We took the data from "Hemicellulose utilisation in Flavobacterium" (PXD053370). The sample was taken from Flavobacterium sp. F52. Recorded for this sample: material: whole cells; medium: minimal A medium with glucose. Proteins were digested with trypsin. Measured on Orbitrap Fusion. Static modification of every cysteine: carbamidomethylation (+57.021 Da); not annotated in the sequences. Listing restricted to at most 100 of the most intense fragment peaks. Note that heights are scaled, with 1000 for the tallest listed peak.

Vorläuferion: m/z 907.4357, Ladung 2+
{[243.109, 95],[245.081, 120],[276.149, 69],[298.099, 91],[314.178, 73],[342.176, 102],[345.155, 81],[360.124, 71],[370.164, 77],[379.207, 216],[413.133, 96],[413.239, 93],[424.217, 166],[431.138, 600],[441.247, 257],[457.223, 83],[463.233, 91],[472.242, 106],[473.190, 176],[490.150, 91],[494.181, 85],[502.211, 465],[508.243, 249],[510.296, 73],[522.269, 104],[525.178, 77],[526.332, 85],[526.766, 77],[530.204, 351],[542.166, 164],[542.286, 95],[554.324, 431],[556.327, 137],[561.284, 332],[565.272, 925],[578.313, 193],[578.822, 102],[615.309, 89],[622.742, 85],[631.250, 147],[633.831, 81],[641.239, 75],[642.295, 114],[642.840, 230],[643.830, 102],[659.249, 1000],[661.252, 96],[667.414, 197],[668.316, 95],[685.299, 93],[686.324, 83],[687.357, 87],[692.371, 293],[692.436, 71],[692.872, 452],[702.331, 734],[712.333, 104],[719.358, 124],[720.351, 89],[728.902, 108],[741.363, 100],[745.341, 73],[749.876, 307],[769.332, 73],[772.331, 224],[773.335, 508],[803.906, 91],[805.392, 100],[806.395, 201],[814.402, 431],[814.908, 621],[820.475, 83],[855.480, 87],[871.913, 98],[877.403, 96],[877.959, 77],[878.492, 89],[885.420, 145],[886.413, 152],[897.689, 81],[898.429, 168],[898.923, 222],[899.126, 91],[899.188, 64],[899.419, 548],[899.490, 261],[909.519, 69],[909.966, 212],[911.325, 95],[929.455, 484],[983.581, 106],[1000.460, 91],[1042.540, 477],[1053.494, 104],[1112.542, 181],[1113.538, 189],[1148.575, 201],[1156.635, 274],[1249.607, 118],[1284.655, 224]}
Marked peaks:
- b3-H2O, 298.099
- y3, 379.207
- b4-H2O, 413.133
- b4, 431.138
- a5, 502.211
- y4, 508.243
- b5, 530.204
- y5, 565.272
- y10++, 578.313
- a6, 631.250
- y11-H2O++, 633.831
- b6-H2O, 641.239
- y11++, 642.840
- b6, 659.249
- y6-NH3, 685.299
- y12++, 692.371
- y12++ 13C, 692.872
- y6, 702.331
- y13-NH3++, 741.363
- y13++, 749.876
- b7, 772.331
- y14-H2O++, 805.392
- y14++, 814.402
- y14++ 13C, 814.908
- y15++, 871.913
- b8, 885.420
- p-H2O++, 898.429
- p-NH3++, 898.923
- y8, 929.455
- y9, 1042.540
- b10, 1112.542
- b10 13C, 1113.538
- b11, 1249.607
- y11, 1284.655
Putative peptide: ADEDVEILNIHGEGFR
Estimated confidence: 99%
Modifications: none; Calculated mass: 1812.8642 Da; Precursor mass error: -4.1 ppm; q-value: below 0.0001; Residues whose order the peaks leave open: N9-I10, G14-R16